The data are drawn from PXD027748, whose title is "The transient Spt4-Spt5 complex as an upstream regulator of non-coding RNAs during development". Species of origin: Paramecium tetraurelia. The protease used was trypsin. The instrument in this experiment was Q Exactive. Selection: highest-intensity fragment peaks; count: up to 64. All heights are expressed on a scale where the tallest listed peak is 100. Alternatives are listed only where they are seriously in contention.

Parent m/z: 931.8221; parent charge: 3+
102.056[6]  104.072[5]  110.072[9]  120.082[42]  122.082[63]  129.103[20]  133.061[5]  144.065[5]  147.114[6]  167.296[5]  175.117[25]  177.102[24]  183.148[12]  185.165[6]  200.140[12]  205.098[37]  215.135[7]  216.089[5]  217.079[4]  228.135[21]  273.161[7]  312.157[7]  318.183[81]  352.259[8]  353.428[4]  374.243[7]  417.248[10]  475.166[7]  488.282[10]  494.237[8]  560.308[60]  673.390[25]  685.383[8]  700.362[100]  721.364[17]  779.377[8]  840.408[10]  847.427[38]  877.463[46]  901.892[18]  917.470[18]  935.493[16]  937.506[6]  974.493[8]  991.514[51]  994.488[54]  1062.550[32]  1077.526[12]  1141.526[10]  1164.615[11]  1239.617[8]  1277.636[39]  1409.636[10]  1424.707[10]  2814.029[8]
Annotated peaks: 147.114 [y1]; 374.243 [y3]; 560.308 [y5]; 673.390 [y6]; 877.463 [y8]; 991.514 [y9]; 1062.550 [y10]; 1277.636 [y12]; 1424.707 [y13]; 205.098 [b2]; 318.183 [b3]; 417.248 [b4]; 685.383 [b13++]; 129.103 [y1-H2O]; 974.493 [y9-NH3]; 1239.617 [b12-NH3]; 177.102 [a2]; 102.056 [imm. E]; 120.082 [imm. F]
Match: GFLVTDGKNPINLFNTANGFIGENLK - fairly high, 90%
PTMs: none
Chemical formula: C127H197N33O38
Calculated mass: 2792.4497 Da
Matched intensity: 48%
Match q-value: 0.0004
Another precursor seems to contribute: NIEHNITITDEELQM[Oxidation]FFPDVVDR (3+), giving 228.135 [b2]; 488.282 [y4]; 494.237 [b4]; 700.362 [y6]; 721.364 [b6]; 847.427 [y7]; 935.493 [b8]